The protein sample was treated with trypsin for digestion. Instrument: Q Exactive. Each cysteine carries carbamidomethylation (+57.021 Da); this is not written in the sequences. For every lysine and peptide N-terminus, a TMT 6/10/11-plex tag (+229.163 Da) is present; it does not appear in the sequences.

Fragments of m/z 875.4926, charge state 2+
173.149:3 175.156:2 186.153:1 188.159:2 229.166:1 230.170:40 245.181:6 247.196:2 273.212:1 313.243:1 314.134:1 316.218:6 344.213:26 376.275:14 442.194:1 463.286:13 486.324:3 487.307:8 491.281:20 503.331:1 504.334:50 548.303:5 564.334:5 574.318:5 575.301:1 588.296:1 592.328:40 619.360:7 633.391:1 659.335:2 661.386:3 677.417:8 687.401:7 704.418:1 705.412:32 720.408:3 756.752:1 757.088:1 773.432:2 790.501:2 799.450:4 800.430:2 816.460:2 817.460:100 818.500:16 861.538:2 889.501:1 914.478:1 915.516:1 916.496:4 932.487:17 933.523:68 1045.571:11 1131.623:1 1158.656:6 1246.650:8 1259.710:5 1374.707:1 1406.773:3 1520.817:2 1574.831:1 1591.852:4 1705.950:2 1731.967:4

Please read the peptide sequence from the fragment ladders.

Converting the precursor at m/z 875.4926 (2+) to neutral mass gives 1748.971 Da.

y series | from C-terminus | start H2O + H+ (19.018):
y1 376.275: +357.257 = K(+229.16)
y2 504.334: +128.059 = Q
y3 619.360: +115.026 = D
y4 720.408: +101.048 = T
y5 817.460: +97.052 = P
y6 932.487: +115.027 = D
y7 1045.571: +113.084 = L/I
y8 1158.656: +113.085 = L/I
y9 1259.710: +101.054 = T
y10 1406.773: +147.063 = F
Mass difference, last y ion to MH+: 343.20 = N with the terminal +229.16

Here is the b series, read from the N-terminus and starting from a proton (1.007):
b1 344.213: +343.206 = N with the terminal +229.16
b2 491.281: +147.068 = F
b3 592.328: +101.047 = T
b4 705.412: +113.084 = L/I
b5 818.500: +113.088 = L/I
b6 933.523: +115.023 = D
b8 1131.623: +198.100 = a gap that fits P + T (order open)
b9 1246.650: +115.027 = D
b10 1374.707: +128.057 = Q
How far from the last b ion to MH+ minus water? 357.26 = K(+229.16)

The peptide in the match is NFTIIDPTDQK, at 1748.971 Da by calculation. The steps do not tell L from I, so the letters chosen there are not shown by the ladders.

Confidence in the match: 0.99
Peak labels: 230.17 tag ion | 314.13 int. DPT | 316.22 a1 | 344.21 b1 | 376.28 y1 | 442.19 int. PTDQ | 463.29 a2 | 486.32 y2-H2O | 487.31 y2-NH3 | 491.28 b2 | 504.33 y2 | 564.33 a3 | 574.32 b3-H2O | 575.30 b3-NH3 | 592.33 b3 | 619.36 y3 | 677.42 a4 | 687.40 b4-H2O | 705.41 b4 | 720.41 y4 | 790.50 a5 | 799.45 y5-H2O | 800.43 y5-NH3 | 817.46 y5 | 818.50 b5 | 914.48 y6-H2O | 915.52 b6-H2O | 916.50 b6-NH3 | 932.49 y6 | 933.52 b6 | 1045.57 y7 | 1131.62 b8 | 1158.66 y8 | 1246.65 b9 | 1259.71 y9 | 1374.71 b10 | 1406.77 y10